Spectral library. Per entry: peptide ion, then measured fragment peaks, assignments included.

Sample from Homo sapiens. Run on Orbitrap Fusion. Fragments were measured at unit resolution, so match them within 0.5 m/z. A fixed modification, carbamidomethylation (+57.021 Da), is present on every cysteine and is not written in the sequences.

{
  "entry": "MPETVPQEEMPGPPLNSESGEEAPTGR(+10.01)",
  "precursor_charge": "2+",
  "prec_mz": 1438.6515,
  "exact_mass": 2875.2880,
  "mz_array": [226.04,227.07,310.11,311.08,328.12,355.08,358.05,383.20,409.15,427.24,440.19,441.15,442.09,459.15,460.17,482.21,484.13,485.15,486.18,511.24,512.24,513.12,514.17,530.25,531.28,539.22,540.20,541.16,558.24,559.17,615.15,616.24,640.31,776.21,826.46,853.05,853.83,913.36,914.33,1041.39,1042.43,1083.43,1092.27,1093.21,1111.55,1129.45,1130.43,1151.59,1160.63,1161.47,1173.41,1243.46,1244.51,1311.51,1550.66,1551.60,1552.60,1607.64,1608.55,1704.66,1705.68,1706.70,1707.65,1836.61],
  "intensity_array": [23,20,40,14,18,21,17,10,20,18,45,49,18,25,12,18,30,14,10,34,20,13,11,34,13,12,29,16,18,12,26,18,16,17,14,20,11,18,15,11,16,10,16,10,9,12,9,11,52,15,9,13,13,9,18,20,16,11,18,64,100,58,21,15],
  "ann": ["","","","","","","b3+","","","","y4+","b4-H2O+","b4-H2O+ M+1","b4+","","","","","","y5+","","","","a5+","","","b5-H2O+","","b5+","","","","y6+","","y8+","y17++","","y9+","","b9+","y10+","","","","y21++","y11+","y11+ M+1","","","","","y12+","","","y15+","y15+ M+1","","y16+","","y17+","","","",""]
}
Confidence: near certain

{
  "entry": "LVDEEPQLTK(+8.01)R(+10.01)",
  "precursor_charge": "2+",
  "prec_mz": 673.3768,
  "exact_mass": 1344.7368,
  "mz_array": [129.10,130.09,136.06,137.09,155.11,173.10,183.07,185.15,186.11,213.13,215.07,217.07,218.11,226.18,243.08,244.12,245.07,256.19,318.15,328.13,339.15,356.09,374.11,380.84,388.19,406.20,422.24,436.25,440.24,442.21,457.18,513.26,524.26,535.33,552.37,567.29,616.85,623.36,655.43,663.46,664.53,723.41,724.36,742.40,759.54,760.44,761.43,794.40,795.40,871.46,889.50,890.49,1002.46,1007.50,1018.53,1019.46,1110.53,1111.49,1115.51,1116.39,1132.51,1133.51,1134.49,1209.60],
  "intensity_array": [14,7,9,61,14,9,7,92,12,24,11,9,8,11,9,9,17,15,8,15,9,7,14,26,8,8,10,12,8,11,7,11,7,12,9,11,11,11,8,9,10,29,12,9,13,100,25,25,13,10,23,11,7,9,24,11,19,13,9,8,8,89,45,8],
  "ann": ["","","","","","","","y1+ or a2+","","b2+","","","","","","","","","","b3+","","","","y6++","","","y3+","","","","b4+","","","y4+","","y9++","y10++","","","y5+","precursor-H2O++","","","y6-H2O+","","y6+","y6+ M+1","b7-NH3+","b7-NH3+ M+1","y7-H2O+","y7+","y7+ M+1","","b9-H2O+","y8+","y8+ M+1","","","y9-H2O+","y9-H2O+ M+1","","y9+","y9+ M+1",""]
}
Confidence: near certain